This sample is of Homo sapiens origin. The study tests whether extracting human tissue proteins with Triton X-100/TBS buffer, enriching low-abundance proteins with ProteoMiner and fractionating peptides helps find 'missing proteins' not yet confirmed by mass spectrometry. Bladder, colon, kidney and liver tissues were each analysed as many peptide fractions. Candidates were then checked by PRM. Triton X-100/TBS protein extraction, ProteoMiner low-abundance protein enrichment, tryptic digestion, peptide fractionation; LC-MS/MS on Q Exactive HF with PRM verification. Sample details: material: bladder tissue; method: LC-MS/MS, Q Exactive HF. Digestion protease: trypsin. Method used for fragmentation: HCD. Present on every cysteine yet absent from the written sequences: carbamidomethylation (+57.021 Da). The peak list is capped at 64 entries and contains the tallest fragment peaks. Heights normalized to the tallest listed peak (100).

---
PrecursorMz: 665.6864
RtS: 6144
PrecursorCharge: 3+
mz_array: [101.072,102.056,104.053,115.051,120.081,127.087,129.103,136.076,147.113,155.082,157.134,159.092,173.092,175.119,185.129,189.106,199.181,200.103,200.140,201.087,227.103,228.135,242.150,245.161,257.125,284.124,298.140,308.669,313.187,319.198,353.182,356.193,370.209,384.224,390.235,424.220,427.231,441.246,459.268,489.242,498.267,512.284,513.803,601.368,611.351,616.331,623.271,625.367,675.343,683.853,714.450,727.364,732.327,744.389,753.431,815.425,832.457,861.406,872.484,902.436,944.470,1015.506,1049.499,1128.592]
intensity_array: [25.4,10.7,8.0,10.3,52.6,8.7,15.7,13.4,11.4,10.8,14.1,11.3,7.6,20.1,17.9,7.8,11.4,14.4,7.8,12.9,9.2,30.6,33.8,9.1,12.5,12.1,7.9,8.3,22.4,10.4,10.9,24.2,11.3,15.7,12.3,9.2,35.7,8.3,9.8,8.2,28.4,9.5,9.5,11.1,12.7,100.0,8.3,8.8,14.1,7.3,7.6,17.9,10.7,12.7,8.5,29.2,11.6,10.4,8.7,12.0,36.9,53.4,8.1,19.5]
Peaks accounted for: {"imm(Q)": 101.072, "imm(E)": 102.056, "b1": 115.051, "y1-H2O": 129.103, "y1": 147.113, "int AT-H2O": 155.082, "int AI-CO": 157.134, "int AT": 173.092, "int AI": 185.129, "int QA": 200.103, "a2": 200.140, "int AE": 201.087, "int PE": 227.103, "b2": 228.135, "int LQ": 242.150, "int QQ": 257.125, "int PEA": 298.140, "y6++": 308.669, "int LQA": 313.187, "y3": 319.198, "b3": 356.193, "int IQQ": 370.209, "int LQAA": 384.224, "y4": 390.235, "b4": 427.231, "int AIQQ": 441.246, "b5": 498.267, "b6": 611.351, "y6": 616.331, "y13-H2O++": 683.853, "y7-NH3": 727.364, "y7": 744.389, "y8": 815.425, "y9": 944.470, "y10": 1015.506, "y11": 1128.592}
Possible identities:
  (+43.01)-ALQAAIQQLAEAQPEATAK [0.99]
Chemical formula: C85H143N25O30
Theoretical neutral mass: 1994.0433 Da
Mass error: -3.0 ppm
Matched intensity: 68%
Bond coverage: 15 of 18
Protein: Stalled ribosome sensor GCN1 (GCN1, Q92616)
Precursor neutral mass: 1994.037 Da